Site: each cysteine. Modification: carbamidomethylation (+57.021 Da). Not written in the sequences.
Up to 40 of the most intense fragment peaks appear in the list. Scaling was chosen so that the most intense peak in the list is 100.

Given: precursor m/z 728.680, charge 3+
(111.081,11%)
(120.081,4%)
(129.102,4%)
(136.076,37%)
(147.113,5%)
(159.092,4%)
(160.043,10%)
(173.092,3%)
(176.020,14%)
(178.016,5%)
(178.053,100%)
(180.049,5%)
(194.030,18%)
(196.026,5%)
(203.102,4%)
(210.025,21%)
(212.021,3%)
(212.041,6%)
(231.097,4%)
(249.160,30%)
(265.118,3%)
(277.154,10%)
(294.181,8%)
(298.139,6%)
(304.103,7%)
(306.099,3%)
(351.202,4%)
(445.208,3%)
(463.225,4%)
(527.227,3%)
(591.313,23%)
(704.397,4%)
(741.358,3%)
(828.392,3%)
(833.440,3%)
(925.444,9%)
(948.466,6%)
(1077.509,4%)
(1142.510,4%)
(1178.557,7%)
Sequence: N(deam)SVYATHADISVPSTLGCYK
Match probability: 65%
Alternatives: anything else (35%)
Observed mass: 2183.018 Da
Peaks accounted for:
129.102	y1-H2O
136.076	immonium Y
147.113	y1
463.225	y8 2+
527.227	y4
741.358	y6
828.392	y7
925.444	y8
1142.510	b11-H2O

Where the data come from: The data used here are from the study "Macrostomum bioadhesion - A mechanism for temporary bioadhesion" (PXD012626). Origin (species): Macrostomum lignano. Sample details: strain: DV1; material: adhesive footprints. The sample was digested using trypsin. These are HCD spectra acquired on Q Exactive.